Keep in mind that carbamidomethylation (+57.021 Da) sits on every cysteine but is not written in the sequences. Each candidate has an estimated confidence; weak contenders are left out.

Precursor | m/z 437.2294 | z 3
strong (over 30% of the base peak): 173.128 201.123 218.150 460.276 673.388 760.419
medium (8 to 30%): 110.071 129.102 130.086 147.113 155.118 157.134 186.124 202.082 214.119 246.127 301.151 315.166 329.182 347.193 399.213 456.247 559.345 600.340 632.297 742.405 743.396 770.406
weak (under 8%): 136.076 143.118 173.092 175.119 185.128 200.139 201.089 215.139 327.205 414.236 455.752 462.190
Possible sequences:
1. NPSTLDDHVLAK 85%
Mods: none
Formula: C56H92N16O20
Theoretical neutral mass: 1308.6674 Da
Share of listed intensity explained: 23%
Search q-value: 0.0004
Observed mass: 1308.666 Da
Order not fixed by the main ion series: N1-T4, D6-L10
Interpreted peaks: 147.113 (y1+) | 218.150 (y2+) | 399.213 (y7++) | 455.752 (y8++) | 129.102 (y1-H2O+) | 130.086 (y1-NH3+) | 200.139 (y2-H2O+) | 201.123 (y2-NH3+) | 110.071 (H immonium)

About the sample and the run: Digestion was done with trypsin. Ion dissociation was performed by HCD.